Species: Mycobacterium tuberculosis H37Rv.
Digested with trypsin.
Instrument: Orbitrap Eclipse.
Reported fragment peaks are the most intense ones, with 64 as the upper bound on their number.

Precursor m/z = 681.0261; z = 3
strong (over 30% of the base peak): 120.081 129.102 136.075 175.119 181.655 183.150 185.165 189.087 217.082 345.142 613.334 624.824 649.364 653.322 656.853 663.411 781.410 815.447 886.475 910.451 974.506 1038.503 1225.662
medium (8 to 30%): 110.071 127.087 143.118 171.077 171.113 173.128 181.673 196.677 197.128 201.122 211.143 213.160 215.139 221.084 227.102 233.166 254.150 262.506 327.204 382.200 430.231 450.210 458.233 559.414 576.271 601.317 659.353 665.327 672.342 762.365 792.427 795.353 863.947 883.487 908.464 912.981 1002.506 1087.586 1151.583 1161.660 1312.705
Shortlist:
* SEAGIGLTSPELATLM(ox)AHVK (prob. 0.90)
Mods: oxidation on M16; Mass error: +0.2 ppm; Bond coverage: 8 of 19; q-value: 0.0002; Protein match: NAD-specific glutamate dehydrogenase (gdh, O53203); Protein's organism: Mycobacterium tuberculosis; Measured neutral mass: 2040.056 Da
Fragment matches: 601.32 = y5 | 815.45 = y7 | 886.48 = y8 | 1225.66 = y11 | 613.33 = y11^2 | 1312.71 = y12 | 656.85 = y12^2 | 792.43 = y15^2 | 217.08 = b2 | 345.14 = b4 | 458.23 = b5 | 129.10 = y1-H2O | 1161.66 = y11-CH4SO | 189.09 = a2 | 430.23 = a5 | 110.07 = imm. H